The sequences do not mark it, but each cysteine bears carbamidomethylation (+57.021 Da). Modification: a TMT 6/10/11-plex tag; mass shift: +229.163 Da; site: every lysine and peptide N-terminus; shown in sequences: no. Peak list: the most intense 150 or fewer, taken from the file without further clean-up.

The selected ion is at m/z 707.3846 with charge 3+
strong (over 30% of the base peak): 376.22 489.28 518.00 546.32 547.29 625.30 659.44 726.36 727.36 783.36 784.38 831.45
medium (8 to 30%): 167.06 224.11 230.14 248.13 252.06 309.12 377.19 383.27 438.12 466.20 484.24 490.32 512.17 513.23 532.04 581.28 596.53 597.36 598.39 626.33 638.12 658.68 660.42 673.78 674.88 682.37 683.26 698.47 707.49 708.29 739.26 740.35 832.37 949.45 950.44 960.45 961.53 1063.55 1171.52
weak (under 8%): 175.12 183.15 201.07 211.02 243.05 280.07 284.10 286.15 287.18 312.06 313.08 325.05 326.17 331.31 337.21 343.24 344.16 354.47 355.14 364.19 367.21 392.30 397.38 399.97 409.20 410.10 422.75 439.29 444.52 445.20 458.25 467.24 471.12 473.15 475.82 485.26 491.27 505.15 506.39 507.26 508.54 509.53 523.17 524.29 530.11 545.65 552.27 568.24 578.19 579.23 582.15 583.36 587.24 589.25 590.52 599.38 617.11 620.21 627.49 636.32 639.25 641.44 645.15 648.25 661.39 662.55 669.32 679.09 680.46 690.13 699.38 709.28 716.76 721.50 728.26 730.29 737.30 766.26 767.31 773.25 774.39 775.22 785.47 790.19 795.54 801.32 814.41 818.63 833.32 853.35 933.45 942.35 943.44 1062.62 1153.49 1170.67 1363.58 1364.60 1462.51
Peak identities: 546.32 = y3; 376.22 = y1; 726.36 = b5; 625.30 = b4; 783.36 = b6; 547.29 = y3 M+1; 659.44 = y4; 489.28 = y2; 727.36 = b5 M+1; 831.45 = y6; 512.17 = b3; 626.33 = b4 M+1; 596.53 = b10-98(2+); 377.19 = y1 M+1; 660.42 = y4 M+1; 949.45 = b8-98; 532.04 = b9-98(2+); 682.37 = b12-98(2+); 484.24 = a3; 960.45 = y7; 673.78 = b11(2+); 513.23 = b3 M+1; 490.32 = y2 M+1; 581.28 = b9(2+); 739.26 = y12-18(2+) or b13-98(2+); 774.39 = y5; 1062.62 = b9-98; 287.18 = b1; 943.44 = y7-17; 814.41 = y6-17; 767.31 = b14-98(2+); 669.32 = y10(2+)
Peptide call: GPQITGPS(+79.97)LEGDLGLK
Probability correct: 98%
Precursor error: -0.6 ppm | Source protein: Neuroblast differentiation-associated protein AHNAK (AHNAK, Q09666) | Residues: 372-387 | Taxon: Homo sapiens | Measured neutral mass: 2119.132 Da | Order not fixed by the main ion series: P2-Q3, P7-L9

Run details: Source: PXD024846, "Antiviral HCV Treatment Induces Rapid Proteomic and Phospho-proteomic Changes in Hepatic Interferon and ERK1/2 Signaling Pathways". The sample under study is from Homo sapiens. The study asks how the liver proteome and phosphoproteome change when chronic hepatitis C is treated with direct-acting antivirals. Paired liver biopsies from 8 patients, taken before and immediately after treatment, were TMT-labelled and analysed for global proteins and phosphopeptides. Experimental condition: material: liver biopsy; clinical group: chronic hepatitis C virus infection; treatment: before and after direct-acting antiviral therapy mixed in TMT plex. Run on Orbitrap Fusion. Fragment m/z values are accurate only to about 0.5.